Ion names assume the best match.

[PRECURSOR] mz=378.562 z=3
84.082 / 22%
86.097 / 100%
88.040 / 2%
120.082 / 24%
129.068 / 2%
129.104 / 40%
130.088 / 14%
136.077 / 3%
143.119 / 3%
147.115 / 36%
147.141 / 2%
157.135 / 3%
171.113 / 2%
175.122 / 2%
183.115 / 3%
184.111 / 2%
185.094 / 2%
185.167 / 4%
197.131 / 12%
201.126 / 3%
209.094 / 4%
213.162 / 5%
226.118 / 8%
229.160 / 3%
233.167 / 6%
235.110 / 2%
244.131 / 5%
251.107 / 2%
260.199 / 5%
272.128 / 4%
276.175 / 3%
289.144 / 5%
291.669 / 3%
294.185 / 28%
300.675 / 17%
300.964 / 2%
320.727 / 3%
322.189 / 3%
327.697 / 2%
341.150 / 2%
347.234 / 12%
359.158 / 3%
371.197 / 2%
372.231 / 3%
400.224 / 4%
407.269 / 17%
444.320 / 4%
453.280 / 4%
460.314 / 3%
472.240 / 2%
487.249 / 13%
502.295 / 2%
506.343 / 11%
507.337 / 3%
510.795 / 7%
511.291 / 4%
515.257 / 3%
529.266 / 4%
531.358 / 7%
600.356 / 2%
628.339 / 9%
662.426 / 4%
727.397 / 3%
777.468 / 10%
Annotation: y1 147.115, y2 294.185, y3 407.269, y4 506.343, y6 662.426, y7 777.468, y8^2+ 453.280, y9^2+ 510.795, b4 472.240, b5 529.266, b6 628.339, b7 727.397, y1-H2O 129.104, y1-NH3 130.088, y2-H2O 276.175, a2 201.126, internal VL-CO 185.167, internal VL 213.162, internal DK 244.131, internal DGV 272.128, internal DKD 359.158, internal DGVV 371.197, internal KDGV 400.224, imm. K-NH3 84.082, imm. L/I 86.097, imm. D 88.040, imm. F 120.082
Proposed peptides:
- LDKDGVVLFK (99%)
Elemental formula: C53H88N12O15; Intensity explained: 70%; Bonds covered: 9 of 9; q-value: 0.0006; From protein: Protein disulfide-isomerase (P4HB, P07237); Protein positions: 198-207; Organism: Homo sapiens; Order taken from the database: none

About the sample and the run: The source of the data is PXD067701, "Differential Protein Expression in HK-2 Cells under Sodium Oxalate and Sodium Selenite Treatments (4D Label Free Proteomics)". The biological material was derived from Homo sapiens. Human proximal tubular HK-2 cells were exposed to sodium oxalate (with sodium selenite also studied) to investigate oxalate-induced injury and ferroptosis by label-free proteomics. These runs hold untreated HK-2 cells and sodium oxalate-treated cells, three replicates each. Sample details: strain: HK-2; material: cells; treatment: sodium oxalate. Digest: trypsin. Fragmentation was carried out by HCD, with Q Exactive as the instrument.